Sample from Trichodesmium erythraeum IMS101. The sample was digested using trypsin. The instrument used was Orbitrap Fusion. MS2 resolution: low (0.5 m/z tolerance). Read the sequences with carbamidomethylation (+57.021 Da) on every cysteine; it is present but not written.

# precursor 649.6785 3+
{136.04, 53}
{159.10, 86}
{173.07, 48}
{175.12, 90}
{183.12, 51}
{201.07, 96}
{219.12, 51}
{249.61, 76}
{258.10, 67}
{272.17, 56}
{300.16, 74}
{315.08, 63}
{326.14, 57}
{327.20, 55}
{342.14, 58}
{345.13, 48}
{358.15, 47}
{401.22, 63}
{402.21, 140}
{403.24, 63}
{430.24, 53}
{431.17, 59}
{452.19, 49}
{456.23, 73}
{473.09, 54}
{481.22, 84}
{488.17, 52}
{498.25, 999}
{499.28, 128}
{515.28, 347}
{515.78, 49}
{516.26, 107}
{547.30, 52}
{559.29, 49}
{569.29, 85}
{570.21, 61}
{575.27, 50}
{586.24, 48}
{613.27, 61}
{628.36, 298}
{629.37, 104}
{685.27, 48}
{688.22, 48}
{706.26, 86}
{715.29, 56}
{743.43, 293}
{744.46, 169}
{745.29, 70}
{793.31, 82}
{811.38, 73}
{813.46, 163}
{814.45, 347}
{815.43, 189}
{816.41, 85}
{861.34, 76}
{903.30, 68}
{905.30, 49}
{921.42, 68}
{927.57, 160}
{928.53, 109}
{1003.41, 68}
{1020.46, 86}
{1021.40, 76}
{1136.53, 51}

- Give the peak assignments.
  y1 175.12 | y3 402.21 | y4 515.28 | y4^2+ 258.10 | y5 628.36 | y6 743.43 | y7 814.45 | y8 927.57 | b2 219.12 | b6 706.26 | b7 793.31 | b8 921.42 | b9 1020.46 | y2-17 272.17 | y4-17 498.25 | b2-18 201.07 | b4-18 431.17 | b5-18 559.29 | b6-18 688.22 | b8-18^2+ 452.19 | b9-17 1003.41 | y10-17^2+ or y10-18^2+ 569.29 | y4-17 iso1 499.28 | y5 iso1 629.37 | y6 iso1 744.46 | y7 iso1 815.43 | y8 iso1 928.53

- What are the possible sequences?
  {"AFTEQESQVLADIIINR": "confident, 99%"}